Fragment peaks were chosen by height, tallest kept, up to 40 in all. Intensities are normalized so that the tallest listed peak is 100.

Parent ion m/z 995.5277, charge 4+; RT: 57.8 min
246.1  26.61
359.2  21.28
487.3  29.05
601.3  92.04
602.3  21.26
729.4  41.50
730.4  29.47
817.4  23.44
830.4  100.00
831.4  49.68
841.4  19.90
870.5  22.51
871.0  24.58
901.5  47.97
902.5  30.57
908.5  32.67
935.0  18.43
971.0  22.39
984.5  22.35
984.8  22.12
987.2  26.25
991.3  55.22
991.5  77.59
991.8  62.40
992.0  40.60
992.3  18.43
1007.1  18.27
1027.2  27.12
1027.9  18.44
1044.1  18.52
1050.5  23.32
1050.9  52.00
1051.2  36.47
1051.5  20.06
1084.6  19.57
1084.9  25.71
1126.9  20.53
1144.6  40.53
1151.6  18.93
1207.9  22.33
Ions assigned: 246.1 [y2], 359.2 [y3], 487.3 [y4], 601.3 [y5], 729.4 [y6], 830.4 [y7], 901.5 [y8], 1144.6 [y10], 871.0 [b16(2+)], 935.0 [b17(2+)], 971.0 [b18(2+)], 1044.1 [b19(2+)], 817.4 [b22(3+)], 908.5 [b25(3+)], 984.5 [b27(3+)], 1027.2 [b28(3+)], 1050.9 [b29(3+)], 1084.6 [b30(3+)], 1126.9 [b31(3+)], 1151.6 [b11 or b21(2+)], 991.3 [p-H2O(4+)], 602.3 [y5 13C], 831.4 [y7 13C], 902.5 [y8 13C]
Likeliest peptide: QVAGKLKLELAQFAELEAFSQFASDLDQATQNQLAR (90%)
PTMs: none
Elemental formula: C176H280N48O57
Error: +8.3 ppm
Intensity explained: 64%
Cleavages seen: 15 of 35
From protein: ATP synthase subunit alpha, chloroplastic (atpA, P30392)
Order taken from the database: Q1-L16, S20-F22, A23-D25, A35-R36

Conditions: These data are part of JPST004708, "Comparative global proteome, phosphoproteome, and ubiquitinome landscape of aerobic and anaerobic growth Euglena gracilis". The biological source of the sample is Euglena gracilis. Sample details: strain: NIES-48; material: cells; treatment: aerobic; medium: nitrogen-free modified Cramer-Myers medium pH 3.5; extract: K-epsilon-GG ubiquitin remnant peptide enrichment; method: timsTOF HT, 60 min gradient, DDA. Protease for the digest: trypsin. Low-resolution MS/MS; allow 0.5 m/z on fragment masses.